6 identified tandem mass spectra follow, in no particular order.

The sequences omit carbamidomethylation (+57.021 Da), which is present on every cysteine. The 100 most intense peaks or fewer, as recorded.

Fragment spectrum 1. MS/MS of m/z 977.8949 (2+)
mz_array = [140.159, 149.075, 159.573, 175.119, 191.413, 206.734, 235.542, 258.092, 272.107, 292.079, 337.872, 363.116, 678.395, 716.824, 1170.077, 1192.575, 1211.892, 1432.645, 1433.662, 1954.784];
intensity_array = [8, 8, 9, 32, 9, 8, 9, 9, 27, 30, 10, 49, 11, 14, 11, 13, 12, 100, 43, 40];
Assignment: MCACPCHDNMYQLVR
Match confidence: 0.90
Next best: nothing close
Mods: only the fixed ones | Calculated monoisotopic mass: 1953.7776 Da | Observed mass: 1953.775 Da
Assigned peaks: y1 175.119, y5 678.395, y11 1432.645, y11²⁺ 716.824, b2 292.079, b3 363.116, prec 1954.784, int CP 258.092

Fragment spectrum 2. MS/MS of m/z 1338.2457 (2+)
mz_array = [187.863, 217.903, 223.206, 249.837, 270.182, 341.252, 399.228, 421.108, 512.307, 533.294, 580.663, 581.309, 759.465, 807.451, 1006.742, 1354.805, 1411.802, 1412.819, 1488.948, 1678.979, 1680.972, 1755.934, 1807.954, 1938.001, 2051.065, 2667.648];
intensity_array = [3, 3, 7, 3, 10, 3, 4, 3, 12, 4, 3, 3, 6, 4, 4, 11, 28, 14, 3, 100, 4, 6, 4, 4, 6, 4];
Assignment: GLVLEINEEPGLGPSANIILLDGTLK
Match confidence: 0.90
Next best: nothing close
Mods: none | Calculated monoisotopic mass: 2674.4793 Da | Observed mass: 2674.477 Da
Assigned peaks: y5 533.294, y7 759.465, y13 1354.805, y14 1411.802, y17 1678.979, y20 2051.065, b3 270.182, b5 512.307

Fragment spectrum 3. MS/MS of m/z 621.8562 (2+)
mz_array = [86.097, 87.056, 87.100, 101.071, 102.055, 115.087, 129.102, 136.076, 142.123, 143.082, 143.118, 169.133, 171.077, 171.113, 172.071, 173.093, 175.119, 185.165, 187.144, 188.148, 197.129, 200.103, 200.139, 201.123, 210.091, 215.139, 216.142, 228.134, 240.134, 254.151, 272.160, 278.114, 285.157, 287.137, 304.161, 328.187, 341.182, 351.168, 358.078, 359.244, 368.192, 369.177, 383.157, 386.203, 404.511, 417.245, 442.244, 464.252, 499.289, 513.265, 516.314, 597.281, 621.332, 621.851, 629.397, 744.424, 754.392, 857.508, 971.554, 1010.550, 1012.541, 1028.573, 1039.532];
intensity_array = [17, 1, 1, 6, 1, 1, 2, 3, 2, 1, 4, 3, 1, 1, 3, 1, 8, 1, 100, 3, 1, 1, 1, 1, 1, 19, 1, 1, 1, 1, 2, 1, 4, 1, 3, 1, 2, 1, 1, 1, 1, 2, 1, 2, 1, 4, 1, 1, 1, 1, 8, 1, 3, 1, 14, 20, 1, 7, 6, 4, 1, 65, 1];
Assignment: TIGNLDIVIER
Match confidence: 0.99
Next best: nothing close
Mods: none | Calculated monoisotopic mass: 1241.6980 Da | Observed mass: 1241.698 Da
Assigned peaks: y1 175.119, y2 304.161, y3 417.245, y4 516.314, y5 629.397, y6 744.424, y7 857.508, y8 971.554, y9 1028.573, b2 215.139, b3 272.160, b4 386.203, b5 499.289, y2-NH3 287.137, b2-H2O 197.129, b3-H2O 254.151, b4-H2O 368.192, b4-NH3 369.177, b6-NH3 597.281, a2 187.144, int IG-CO 143.118, int IG 171.113, int GN 172.071, int NL-CO 200.139, int NL 228.134, int IGN 285.157, int DIV 328.187, L/I immonium 86.097, N immonium 87.056, E immonium 102.055, L/I immonium isotope 87.100, a2 isotope 188.148, b2 isotope 216.142

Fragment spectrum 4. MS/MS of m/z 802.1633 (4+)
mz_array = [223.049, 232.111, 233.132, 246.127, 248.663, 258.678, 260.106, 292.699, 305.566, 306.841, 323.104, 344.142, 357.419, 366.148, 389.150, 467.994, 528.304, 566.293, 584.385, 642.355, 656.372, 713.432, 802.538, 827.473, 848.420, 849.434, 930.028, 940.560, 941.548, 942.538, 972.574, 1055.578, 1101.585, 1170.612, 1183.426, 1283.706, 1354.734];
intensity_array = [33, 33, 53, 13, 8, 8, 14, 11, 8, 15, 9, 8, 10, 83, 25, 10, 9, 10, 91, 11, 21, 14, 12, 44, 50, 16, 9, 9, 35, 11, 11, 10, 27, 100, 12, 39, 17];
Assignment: AFM[Oxidation]IDGNVLDRLFTGNAALDDLNEPALKR
Match confidence: 0.90
Next best: nothing close
Mods: oxidation on M3 | Calculated monoisotopic mass: 3204.6237 Da | Observed mass: 3204.624 Da
Assigned peaks: y5 584.385, y5²⁺ 292.699, y6 713.432, y7 827.473, y8 940.560, y9 1055.578, y9²⁺ 528.304, y10 1170.612, y11 1283.706, y11²⁺ 642.355, y12 1354.734, y16²⁺ 849.434, b3 366.148

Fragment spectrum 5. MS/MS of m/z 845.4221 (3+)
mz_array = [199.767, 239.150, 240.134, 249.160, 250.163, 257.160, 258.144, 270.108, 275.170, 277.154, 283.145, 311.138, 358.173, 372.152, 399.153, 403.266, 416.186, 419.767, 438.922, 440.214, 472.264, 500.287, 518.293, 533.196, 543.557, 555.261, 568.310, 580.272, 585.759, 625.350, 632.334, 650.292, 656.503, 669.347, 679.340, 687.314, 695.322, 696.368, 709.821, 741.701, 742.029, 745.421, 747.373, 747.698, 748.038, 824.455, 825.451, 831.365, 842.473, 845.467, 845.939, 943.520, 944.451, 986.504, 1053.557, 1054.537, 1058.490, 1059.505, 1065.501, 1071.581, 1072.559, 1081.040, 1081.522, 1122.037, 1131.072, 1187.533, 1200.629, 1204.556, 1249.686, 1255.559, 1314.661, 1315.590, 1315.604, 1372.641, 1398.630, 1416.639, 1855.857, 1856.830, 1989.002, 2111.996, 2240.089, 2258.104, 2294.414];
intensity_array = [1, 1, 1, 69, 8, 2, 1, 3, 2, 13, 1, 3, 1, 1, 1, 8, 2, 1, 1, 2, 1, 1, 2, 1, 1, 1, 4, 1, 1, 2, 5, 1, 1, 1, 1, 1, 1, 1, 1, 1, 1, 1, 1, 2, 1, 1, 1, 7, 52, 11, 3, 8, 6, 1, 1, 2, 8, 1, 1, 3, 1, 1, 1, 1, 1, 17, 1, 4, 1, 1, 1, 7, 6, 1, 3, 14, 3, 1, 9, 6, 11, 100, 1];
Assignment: YIPGDERFEINEQTPLNDKQK
Match confidence: 0.90
Next best: nothing close
Mods: none | Calculated monoisotopic mass: 2533.2449 Da | Observed mass: 2533.244 Da
Assigned peaks: y2 275.170, y3 403.266, y4 518.293, y5 632.334, y6 745.421, y7 842.473, y8 943.520, y8²⁺ 472.264, y9 1071.581, y10 1200.629, y11 1314.661, y16 1989.002, y19 2258.104, b2 277.154, y2-H2O 257.160, y2-NH3 258.144, y4-H2O 500.287, y7-H2O 824.455, y7-NH3 825.451, y19-H2O 2240.089, b19-NH3²⁺ 1122.037, a2 249.160, int PGD 270.108, int NDK 358.173, int NEQ 372.152, int PGDE 399.153, int PLND 440.214, int PLNDK 568.310, int PLNDKQ 696.368, a2 isotope 250.163

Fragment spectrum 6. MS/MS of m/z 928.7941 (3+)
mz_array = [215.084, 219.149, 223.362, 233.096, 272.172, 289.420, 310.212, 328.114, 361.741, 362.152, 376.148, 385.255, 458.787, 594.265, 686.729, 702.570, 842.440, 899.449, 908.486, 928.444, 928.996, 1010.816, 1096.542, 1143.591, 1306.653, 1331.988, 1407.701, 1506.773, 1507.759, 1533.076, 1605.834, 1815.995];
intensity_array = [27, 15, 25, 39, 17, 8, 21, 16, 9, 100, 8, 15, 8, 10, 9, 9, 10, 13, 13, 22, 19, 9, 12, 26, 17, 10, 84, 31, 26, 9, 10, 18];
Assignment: MTFVDPDYPIVVTYYGQSHSVLPR
Match confidence: 0.90
Next best: nothing close
Mods: none | Calculated monoisotopic mass: 2783.3629 Da | Observed mass: 2783.360 Da
Assigned peaks: y2 272.172, y3 385.255, y10 1143.591, y11 1306.653, y12 1407.701, y13 1506.773, y14 1605.834, y16²⁺ 908.486, b2 233.096, b5 594.265, b2-H2O 215.084, b3-H2O 362.152, int PIV 310.212, int DPD 328.114, int PDY 376.148

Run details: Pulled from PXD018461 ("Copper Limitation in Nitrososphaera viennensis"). Derived from Nitrososphaera viennensis EN76. Proteolysis: trypsin. The mass spectrometer was Q Exactive Plus. These are deconvoluted peaks, so an ion of higher charge, the precursor included, can appear at its 1+ m/z.